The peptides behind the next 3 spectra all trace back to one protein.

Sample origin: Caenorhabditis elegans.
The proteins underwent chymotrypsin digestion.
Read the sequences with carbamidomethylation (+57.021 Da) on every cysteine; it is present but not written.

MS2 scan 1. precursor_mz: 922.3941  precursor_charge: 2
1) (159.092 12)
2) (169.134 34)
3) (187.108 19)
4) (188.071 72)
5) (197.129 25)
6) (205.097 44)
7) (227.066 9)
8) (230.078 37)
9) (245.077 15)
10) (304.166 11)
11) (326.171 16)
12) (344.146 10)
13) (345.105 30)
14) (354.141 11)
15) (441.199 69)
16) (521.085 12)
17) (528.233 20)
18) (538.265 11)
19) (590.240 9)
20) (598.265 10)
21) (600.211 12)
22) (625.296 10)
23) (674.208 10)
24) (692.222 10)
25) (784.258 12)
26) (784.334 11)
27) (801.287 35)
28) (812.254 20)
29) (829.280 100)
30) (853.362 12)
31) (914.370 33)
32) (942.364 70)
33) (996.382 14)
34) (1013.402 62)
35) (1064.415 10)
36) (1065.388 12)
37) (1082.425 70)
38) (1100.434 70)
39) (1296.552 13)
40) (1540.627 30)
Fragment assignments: 205.097 = y1; 304.166 = y2; 230.078 = b2; 345.105 = b3; 692.222 = b6; 829.280 = b7; 942.364 = b8; 1013.402 = b9; 1100.434 = b10; 1296.552 = b12; 1540.627 = b14; 674.208 = b6-H2O; 812.254 = b7-NH3; 996.382 = b9-NH3; 1082.425 = b10-H2O; 590.240 = b11-H2O++; 801.287 = a7; 914.370 = a8; 169.134 = internal PV-CO; 197.129 = internal PV; 227.066 = internal ED-H2O; 245.077 = internal ED; 326.171 = internal PVE; 344.146 = internal VED; 354.141 = internal SEH; 441.199 = internal PVED; 159.092 = immonium W
Best hit: NDDMSEHIASPVEDVW
Assignment confidence: 0.99

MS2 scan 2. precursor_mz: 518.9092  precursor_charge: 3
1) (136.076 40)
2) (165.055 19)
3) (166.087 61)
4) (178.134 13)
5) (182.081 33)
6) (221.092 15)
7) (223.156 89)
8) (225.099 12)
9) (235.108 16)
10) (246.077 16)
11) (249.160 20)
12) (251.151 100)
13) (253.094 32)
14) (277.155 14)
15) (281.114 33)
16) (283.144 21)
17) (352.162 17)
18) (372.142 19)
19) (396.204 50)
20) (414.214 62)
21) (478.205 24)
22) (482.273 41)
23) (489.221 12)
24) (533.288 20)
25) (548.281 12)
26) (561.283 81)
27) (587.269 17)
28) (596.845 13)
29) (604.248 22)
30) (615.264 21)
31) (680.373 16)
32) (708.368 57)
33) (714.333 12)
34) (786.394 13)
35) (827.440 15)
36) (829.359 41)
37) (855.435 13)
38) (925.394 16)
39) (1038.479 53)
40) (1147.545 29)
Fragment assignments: 166.087 = y1; 281.114 = y2; 251.151 = b2; 414.214 = b3; 561.283 = b4; 786.394 = b6; 1038.479 = b8; 396.204 = b3-H2O; 223.156 = a2; 533.288 = a4; 225.099 = internal HD-CO; 249.160 = internal LY-CO; 253.094 = internal HD; 277.155 = internal LY; 352.162 = internal DHV; 478.205 = internal PQHD; 489.221 = internal HDHV; 615.264 = internal PQHDH; 714.333 = internal PQHDHV; 136.076 = immonium Y
Best hit: HLYFPQHDHVDF
Assignment confidence: 0.99

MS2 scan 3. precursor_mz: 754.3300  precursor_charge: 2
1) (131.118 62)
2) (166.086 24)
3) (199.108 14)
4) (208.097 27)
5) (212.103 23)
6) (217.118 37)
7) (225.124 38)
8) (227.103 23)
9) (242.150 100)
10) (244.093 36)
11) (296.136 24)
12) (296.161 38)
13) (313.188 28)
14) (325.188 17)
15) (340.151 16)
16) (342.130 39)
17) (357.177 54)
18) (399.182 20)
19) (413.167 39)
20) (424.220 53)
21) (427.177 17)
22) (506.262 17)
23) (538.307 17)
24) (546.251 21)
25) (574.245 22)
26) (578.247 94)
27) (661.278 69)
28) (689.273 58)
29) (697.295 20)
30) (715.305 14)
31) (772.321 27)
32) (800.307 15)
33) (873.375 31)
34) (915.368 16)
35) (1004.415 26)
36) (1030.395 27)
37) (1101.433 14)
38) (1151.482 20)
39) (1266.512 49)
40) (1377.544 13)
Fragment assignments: 166.086 = y1; 578.247 = y5; 715.305 = y6; 772.321 = y7; 873.375 = y8; 1004.415 = y9; 1151.482 = y10; 1266.512 = y11; 242.150 = b2; 357.177 = b3; 697.295 = y6-H2O; 1377.544 = y12-NH3; 689.273 = y12-NH3++; 225.124 = b2-NH3; 340.151 = b3-NH3; 199.108 = internal PE-CO; 227.103 = internal PE; 244.093 = internal QD; 296.136 = internal TGH; 342.130 = internal PED; 413.167 = internal PEDA; 427.177 = internal MTGH
Best hit: LQDFMTGHPEDAF
Assignment confidence: 0.99

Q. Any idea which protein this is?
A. NADP-dependent oxidoreductase domain-containing protein (C07D8.6, P91020).

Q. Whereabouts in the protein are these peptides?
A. NDDMSEHIASPVEDVW (120-135), HLYFPQHDHVDF (179-190), LQDFMTGHPEDAF (300-312).

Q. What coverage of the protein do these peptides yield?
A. 41 of 317 amino acid residues (13%).